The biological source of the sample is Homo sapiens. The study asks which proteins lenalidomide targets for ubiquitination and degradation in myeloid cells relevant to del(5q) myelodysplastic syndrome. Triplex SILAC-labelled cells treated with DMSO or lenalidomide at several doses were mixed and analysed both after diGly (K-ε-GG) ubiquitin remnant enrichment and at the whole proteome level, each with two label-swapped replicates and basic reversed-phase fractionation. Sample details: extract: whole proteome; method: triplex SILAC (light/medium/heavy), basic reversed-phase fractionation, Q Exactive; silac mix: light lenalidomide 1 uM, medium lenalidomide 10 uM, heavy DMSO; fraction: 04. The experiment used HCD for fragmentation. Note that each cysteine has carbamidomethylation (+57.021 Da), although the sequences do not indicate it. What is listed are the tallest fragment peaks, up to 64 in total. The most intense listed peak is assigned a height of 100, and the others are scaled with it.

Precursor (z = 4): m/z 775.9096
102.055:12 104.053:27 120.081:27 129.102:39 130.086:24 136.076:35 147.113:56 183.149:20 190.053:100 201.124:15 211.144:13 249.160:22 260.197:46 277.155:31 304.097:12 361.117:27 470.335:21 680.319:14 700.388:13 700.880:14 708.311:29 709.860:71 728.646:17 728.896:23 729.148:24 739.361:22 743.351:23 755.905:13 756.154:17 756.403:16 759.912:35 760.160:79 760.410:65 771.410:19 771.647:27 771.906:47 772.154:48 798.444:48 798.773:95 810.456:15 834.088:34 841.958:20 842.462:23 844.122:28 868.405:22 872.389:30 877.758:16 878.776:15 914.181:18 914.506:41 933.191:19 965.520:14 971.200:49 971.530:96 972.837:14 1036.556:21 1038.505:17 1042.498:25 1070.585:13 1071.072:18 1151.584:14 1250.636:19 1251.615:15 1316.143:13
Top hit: (+42.01)-M(+15.99)NGPLHPRPLVALLDGRDCTVEMPILK (good)
Mods: acetylation on the N-terminus and oxidation on M1 | Calculated monoisotopic mass: 3099.6032 Da | Error: +2.0 ppm | Matched intensity: 67% | Backbone bonds with an ion: 12 of 26 | Observed mass: 3099.609 Da | Residues the ladder does not order: P4-L5, P7-R8, P9-L10, V11-D15, G16-E22, P24-I25
Ions assigned: 102.055 = imm E | 104.053 = imm M | 129.102 = y1-H2O | 130.086 = y1-NH3 | 147.113 = y1 | 190.053 = b1 | 260.197 = y2 | 304.097 = b2 | 361.117 = b3 | 470.335 = y4 | 680.319 = a6 | 708.311 = b6 | 709.860 = y12 2+ | 728.646 = y26 4+ | 728.896 = y26 4+ isotope | 729.148 = y26 4+ 2nd isotope | 759.912 = prec-CH4SO 4+ | 760.160 = prec-CH4SO 4+ isotope | 760.410 = prec-CH4SO 4+ 2nd isotope | 771.410 = prec-H2O 4+ | 771.647 = prec-NH3 4+ | 798.444 = y21 3+ | 798.773 = y21 3+ isotope | 834.088 = b22 3+ | 841.958 = b15 2+ | 842.462 = b15 2+ isotope | 844.122 = y22 3+ | 877.758 = b23 3+ | 914.181 = y24 3+ | 933.191 = y25 3+ | 965.520 = y17 2+ | 971.200 = y26 3+ | 971.530 = y26 3+ isotope | 1070.585 = y19 2+ | 1250.636 = b22 2+ | 1316.143 = b23 2+